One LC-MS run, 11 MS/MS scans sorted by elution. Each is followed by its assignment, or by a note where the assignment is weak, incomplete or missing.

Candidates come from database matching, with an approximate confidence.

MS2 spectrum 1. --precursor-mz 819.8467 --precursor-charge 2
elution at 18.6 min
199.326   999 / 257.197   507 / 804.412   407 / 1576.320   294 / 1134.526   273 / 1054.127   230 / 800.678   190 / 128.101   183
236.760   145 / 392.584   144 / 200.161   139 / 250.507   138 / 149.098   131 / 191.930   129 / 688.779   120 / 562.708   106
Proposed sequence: ESC[Carbamidomethyl]QTNDGEDDLKK (60%); other (40%)
Precursor neutral mass: 1637.679 Da
Interpreted peaks: y7 804.412 | y10 +TND 1134.526 | y2-H2O 257.197

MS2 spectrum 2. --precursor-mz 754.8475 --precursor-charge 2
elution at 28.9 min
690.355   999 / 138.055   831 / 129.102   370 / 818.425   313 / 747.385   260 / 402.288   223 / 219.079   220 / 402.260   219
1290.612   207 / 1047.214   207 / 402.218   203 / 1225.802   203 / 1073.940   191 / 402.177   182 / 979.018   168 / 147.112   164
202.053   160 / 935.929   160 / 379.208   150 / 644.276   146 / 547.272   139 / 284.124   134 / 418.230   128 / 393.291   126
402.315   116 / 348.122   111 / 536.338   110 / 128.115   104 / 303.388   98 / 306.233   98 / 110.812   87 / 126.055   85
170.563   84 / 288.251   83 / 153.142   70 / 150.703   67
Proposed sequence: AM[Oxidation]ESQQASLEAEAK (99%)
Chemical formula: C60H101N17O26S | Precursor neutral mass: 1507.680 Da
Interpreted peaks: y1 +K 147.112 | y4 +AEA 418.230 | y5 +E 547.272 | y7 +SL 747.385 | y8 +A 818.425 | y12 1290.612 | b2 +AM[Oxidation] 219.079 | b3 +E 348.122 | y1-H2O 129.102 | b3-CH4SO 284.124

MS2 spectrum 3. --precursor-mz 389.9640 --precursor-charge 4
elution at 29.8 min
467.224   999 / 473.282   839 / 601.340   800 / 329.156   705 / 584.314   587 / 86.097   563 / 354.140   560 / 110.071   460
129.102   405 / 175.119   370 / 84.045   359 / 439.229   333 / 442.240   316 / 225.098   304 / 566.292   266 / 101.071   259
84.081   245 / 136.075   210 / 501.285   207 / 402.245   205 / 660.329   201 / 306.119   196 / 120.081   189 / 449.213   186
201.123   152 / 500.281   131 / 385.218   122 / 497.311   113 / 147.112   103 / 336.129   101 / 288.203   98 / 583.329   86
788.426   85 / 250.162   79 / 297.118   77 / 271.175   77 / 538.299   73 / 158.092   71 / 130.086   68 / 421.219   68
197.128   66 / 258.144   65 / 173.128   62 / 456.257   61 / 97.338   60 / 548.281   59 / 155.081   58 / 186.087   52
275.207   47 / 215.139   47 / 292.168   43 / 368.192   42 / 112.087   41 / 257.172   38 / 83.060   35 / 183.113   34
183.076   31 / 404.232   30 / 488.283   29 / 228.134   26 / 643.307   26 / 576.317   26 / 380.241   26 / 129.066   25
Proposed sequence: RGDIVDIKGDGGVQK (90%)
Chemical formula: C65H113N21O23 | Precursor neutral mass: 1555.827 Da
Interpreted peaks: y1 +K 147.112 | y5 488.283 | y7 +GD 660.329 | y8 +K 788.426 | b3 +RGD 329.156 | b4 +I 442.240 | y1-H2O 129.102 | y1-NH3 130.086 | y2-NH3 258.144 | y7-NH3 643.307 | Imm-Q-NH3 84.045 | Imm-K-NH3 84.081 | Imm-L/I 86.097 | Imm-Q 101.071 | Imm-R-NH3 112.087
Likely co-fragmented peptide: HSELVQANLR (3+, m/z 389.55): y1 175.119 | b2 225.098 | y2 288.203 | b3 354.140 | y3 402.245 | b4 467.224 | y4 473.282 | b5 566.292 | y5 601.340

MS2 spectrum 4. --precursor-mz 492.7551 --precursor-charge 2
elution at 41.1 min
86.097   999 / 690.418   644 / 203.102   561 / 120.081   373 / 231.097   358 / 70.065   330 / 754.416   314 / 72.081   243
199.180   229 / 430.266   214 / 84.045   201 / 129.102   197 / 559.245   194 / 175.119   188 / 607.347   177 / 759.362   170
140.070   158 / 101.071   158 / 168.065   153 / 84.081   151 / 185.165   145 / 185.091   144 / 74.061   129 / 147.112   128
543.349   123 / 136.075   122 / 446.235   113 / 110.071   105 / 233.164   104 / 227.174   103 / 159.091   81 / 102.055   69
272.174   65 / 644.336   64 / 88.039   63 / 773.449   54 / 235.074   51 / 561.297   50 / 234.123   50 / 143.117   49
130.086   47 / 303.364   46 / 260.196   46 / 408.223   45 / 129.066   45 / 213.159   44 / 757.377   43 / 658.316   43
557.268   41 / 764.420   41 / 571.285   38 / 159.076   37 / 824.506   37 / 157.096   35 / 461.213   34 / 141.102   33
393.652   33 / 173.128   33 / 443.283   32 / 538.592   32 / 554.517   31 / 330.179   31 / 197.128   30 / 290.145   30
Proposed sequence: TEFISM[Oxidation]IK (95%)
Chemical formula: C44H73N9O14S | Taxon: Schistosoma mansoni | Precursor neutral mass: 983.496 Da
Interpreted peaks: y1 +K 147.112 | y2 +I 260.196 | y5 +ISM[Oxidation] 607.347 | y6 +F 754.416 | b2 +TE 231.097 | y1-H2O 129.102 | y1-NH3 130.086 | y4-CH4SO 430.266 | y5-CH4SO 543.349 | y6-CH4SO 690.418 | a1 74.061 | a2 203.102 | Imm-E-H2O 84.045 | Imm-K-NH3 84.081 | Imm-L/I 86.097 | Imm-E 102.055 | Imm-F 120.081

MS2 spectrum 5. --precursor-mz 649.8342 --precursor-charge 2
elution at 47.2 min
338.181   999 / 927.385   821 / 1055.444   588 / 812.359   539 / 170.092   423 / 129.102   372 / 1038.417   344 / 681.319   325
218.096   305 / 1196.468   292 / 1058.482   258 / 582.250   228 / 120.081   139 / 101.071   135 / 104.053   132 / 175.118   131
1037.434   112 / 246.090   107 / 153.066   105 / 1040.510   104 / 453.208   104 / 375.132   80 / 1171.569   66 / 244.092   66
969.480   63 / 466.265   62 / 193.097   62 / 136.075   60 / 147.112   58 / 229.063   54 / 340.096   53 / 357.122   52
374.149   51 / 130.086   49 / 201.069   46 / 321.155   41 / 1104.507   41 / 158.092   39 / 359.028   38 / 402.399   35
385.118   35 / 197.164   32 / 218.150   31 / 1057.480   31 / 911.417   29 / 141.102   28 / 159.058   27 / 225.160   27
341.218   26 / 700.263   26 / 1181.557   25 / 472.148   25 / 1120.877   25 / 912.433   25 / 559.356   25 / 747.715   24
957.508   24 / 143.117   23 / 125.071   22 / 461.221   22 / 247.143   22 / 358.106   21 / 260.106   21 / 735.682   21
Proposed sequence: KLFDEAETFAK (90%)
Chemical formula: C60H91N13O19 | Taxon: Schistosoma mansoni | Precursor neutral mass: 1297.654 Da
Interpreted peaks: y1 +K 147.112 | y2 +A 218.150 | y4 +TF 466.265 | y9 1057.480 | y1-H2O 129.102 | y1-NH3 130.086 | b2-NH3 225.160 | Imm-F 120.081
Likely co-fragmented peptide: NMQDMVEDYR (2+, m/z 650.77): y1 175.118 | b2 246.090 | y2 338.181 | b3 374.149 | y3 453.208 | y4 582.250 | y5 681.319 | y6 812.359 | y7 927.385 | y8 1055.444

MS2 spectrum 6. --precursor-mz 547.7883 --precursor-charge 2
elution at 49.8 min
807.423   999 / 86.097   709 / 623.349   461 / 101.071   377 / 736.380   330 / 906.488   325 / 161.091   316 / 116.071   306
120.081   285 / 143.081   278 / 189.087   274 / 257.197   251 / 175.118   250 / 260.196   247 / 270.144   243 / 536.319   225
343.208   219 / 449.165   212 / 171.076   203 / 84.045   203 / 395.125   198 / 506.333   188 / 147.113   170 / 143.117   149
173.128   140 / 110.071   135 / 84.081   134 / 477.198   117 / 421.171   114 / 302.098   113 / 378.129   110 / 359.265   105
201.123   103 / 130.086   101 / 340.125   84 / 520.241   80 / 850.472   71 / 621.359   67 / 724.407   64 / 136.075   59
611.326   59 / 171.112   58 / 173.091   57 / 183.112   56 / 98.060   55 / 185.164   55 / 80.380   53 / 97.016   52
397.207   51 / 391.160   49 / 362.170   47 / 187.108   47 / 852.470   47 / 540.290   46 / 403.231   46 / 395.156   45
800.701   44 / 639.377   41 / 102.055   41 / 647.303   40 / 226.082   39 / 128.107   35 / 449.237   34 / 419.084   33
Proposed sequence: STVADDFVIK (99%)
Chemical formula: C49H79N11O17 | Taxon: Schistosoma mansoni | Precursor neutral mass: 1093.562 Da
Interpreted peaks: y1 +K 147.113 | y2 +I 260.196 | y3 +V 359.265 | y4 +F 506.333 | y5 +D 621.359 | y6 +D 736.380 | y7 +A 807.423 | y8 +V 906.488 | b2 +ST 189.087 | y1-NH3 130.086 | b2-H2O 171.076 | b3-H2O 270.144 | a2 161.091 | internal VA-CO 143.117 | internal VA 171.112 | internal TV-CO 173.128 | internal TV-H2O 183.112 | internal TV 201.123 | internal ADD 302.098 | internal DFV 362.170 | internal DDF 378.129 | internal ADDF 449.165 | internal DDFV 477.198 | Imm-K-NH3 84.081 | Imm-L/I 86.097 | Imm-F 120.081

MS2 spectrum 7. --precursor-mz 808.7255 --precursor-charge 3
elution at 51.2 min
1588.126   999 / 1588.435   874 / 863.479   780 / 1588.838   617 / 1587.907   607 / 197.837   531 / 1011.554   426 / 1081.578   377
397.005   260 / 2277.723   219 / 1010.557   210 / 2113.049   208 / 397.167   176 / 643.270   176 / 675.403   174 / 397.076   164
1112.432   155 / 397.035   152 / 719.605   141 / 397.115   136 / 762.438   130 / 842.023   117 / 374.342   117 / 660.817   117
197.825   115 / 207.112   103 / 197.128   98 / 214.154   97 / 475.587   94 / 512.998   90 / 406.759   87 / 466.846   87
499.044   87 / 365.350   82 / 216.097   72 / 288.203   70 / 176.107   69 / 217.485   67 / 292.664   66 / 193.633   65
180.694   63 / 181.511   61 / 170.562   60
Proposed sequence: GSNNTNPSQSDQLAFTSSQVTLK (60%); other (40%)
Precursor neutral mass: 2423.155 Da
Interpreted peaks: y6 675.403 | y7 +S 762.438 | y8 +T 863.479 | y9 +F 1010.557 | y10 +A 1081.578

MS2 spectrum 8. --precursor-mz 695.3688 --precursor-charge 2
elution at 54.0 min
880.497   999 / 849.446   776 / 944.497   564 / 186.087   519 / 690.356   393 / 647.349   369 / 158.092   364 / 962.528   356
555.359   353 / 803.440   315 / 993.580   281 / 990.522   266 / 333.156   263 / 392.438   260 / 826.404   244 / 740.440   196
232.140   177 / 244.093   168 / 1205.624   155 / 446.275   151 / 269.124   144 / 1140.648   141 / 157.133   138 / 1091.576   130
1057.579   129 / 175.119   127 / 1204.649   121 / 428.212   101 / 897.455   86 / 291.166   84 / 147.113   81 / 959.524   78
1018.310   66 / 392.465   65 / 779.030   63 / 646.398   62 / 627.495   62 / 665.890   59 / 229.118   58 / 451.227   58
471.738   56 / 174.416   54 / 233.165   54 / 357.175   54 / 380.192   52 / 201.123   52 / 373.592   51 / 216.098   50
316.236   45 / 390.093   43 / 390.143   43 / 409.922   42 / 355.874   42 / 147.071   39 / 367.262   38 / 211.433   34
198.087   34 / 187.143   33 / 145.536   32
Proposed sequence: AINELTTPVFER (99%)
Chemical formula: C62H100N16O20 | Taxon: Schistosoma mansoni | Precursor neutral mass: 1388.723 Da
Interpreted peaks: y1 +R 175.119 | y3 +FE 451.227 | y5 +PV 647.349 | y7 +TT 849.446 | y8 +L 962.528 | y9 +E 1091.576 | y10 +N 1205.624 | b4 428.212 | y1-NH3 158.092 | a2 157.133 | internal INE 357.175

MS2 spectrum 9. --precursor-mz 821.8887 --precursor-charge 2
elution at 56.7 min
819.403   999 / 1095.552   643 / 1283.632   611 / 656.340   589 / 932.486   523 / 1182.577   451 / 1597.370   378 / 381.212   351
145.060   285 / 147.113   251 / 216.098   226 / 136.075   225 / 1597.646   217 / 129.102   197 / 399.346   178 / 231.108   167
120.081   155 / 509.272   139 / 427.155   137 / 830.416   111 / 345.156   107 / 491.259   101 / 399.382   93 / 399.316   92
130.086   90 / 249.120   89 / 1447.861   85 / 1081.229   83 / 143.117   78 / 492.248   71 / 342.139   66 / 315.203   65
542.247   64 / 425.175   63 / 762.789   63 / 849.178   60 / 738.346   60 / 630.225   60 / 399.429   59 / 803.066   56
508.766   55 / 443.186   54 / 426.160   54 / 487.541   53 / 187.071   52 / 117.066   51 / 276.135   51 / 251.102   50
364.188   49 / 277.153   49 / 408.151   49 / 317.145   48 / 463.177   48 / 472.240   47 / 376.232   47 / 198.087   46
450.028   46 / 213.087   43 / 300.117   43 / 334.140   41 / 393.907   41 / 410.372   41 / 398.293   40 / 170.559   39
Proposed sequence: SGSQTSYIYFQSFK (99%)
Chemical formula: C76H107N17O24 | Precursor neutral mass: 1641.763 Da
Interpreted peaks: y1 +K 147.113 | y3 +SF 381.212 | y4 +Q 509.272 | y5 +F 656.340 | y6 +Y 819.403 | y7 +I 932.486 | y8 +Y 1095.552 | y9 +S 1182.577 | y10 +T 1283.632 | b2 +SG 145.060 | y1-H2O 129.102 | y1-NH3 130.086 | y2-NH3 277.153 | y3-NH3 364.188 | y4-H2O 491.259 | y4-NH3 492.248 | b4-H2O 342.139 | b5-H2O 443.186 | a2 117.066 | internal SQ-H2O 198.087 | internal SQ 216.098 | internal SY 251.102 | internal FQ 276.135 | internal SQT 317.145 | Imm-F 120.081 | Imm-Y 136.075

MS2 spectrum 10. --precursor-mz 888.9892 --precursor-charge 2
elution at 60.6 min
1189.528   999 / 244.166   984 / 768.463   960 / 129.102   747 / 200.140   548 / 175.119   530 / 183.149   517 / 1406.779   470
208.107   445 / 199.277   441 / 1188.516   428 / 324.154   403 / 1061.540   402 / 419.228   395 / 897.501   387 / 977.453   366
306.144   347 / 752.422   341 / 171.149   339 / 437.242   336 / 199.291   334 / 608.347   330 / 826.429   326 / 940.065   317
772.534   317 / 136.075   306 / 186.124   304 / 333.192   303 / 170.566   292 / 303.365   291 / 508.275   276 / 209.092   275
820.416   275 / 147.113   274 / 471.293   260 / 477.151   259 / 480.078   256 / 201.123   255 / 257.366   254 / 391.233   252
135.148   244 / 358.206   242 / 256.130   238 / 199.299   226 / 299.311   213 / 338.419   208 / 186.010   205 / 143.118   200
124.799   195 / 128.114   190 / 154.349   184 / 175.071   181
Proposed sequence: SSVPPELAVEPSLINPK (99%)
Chemical formula: C80H133N19O26 | Taxon: Schistosoma mansoni | Precursor neutral mass: 1775.964 Da
Interpreted peaks: y1 +K 147.113 | y2 +P 244.166 | y3 +N 358.206 | y4 +I 471.293 | y7 +PSL 768.463 | y8 +E 897.501 | y13 1406.779 | y14^2 +P 752.422 | b2 +SS 175.071 | y1-H2O 129.102 | b3-H2O 256.130 | internal PPE-H2O 306.144 | internal PPE 324.154 | internal PPEL 437.242 | internal PPELA 508.275

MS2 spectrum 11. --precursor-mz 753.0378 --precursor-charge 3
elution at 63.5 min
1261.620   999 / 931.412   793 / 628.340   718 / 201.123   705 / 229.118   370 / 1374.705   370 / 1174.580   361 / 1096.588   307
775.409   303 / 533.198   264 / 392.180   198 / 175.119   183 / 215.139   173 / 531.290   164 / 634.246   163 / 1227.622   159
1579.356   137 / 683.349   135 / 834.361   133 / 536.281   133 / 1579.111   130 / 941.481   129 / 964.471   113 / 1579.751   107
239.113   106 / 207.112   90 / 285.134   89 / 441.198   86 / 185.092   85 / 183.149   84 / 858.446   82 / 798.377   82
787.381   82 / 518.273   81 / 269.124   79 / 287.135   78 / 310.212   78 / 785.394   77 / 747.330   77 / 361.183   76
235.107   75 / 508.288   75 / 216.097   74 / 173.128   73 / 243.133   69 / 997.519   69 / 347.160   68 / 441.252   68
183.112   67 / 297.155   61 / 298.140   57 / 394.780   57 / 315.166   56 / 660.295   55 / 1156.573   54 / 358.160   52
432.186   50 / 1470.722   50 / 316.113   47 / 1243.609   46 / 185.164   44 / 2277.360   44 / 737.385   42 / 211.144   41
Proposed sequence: LEDAETKPIVMVPSITHFDD (99%)
Chemical formula: C100H157N23O34S | Taxon: Schistosoma mansoni | Precursor neutral mass: 2256.092 Da
Interpreted peaks: y4 533.198 | y5 +T 634.246 | y6 +I 747.330 | y7 +S 834.361 | y8 +P 931.412 | y13 1470.722 | b2 +LE 243.133 | b3 +D 358.160 | b7 787.381 | b9 +PI 997.519 | b10 +V 1096.588 | b11 +M 1227.622 | y17-H2O^2 941.481 | a2 215.139 | internal PIV 310.212 | internal EDA 316.113 | internal PIVM 441.252 | internal PSITH 536.281 | internal PSITHF 683.349

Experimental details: Sample from Schistosoma mansoni. Sample conditions: material: esophageal fragment of adult worm; time: adult, 45 days after mouse infection. Proteins were proteolysed with trypsin. The spectra were recorded on Q Exactive HF.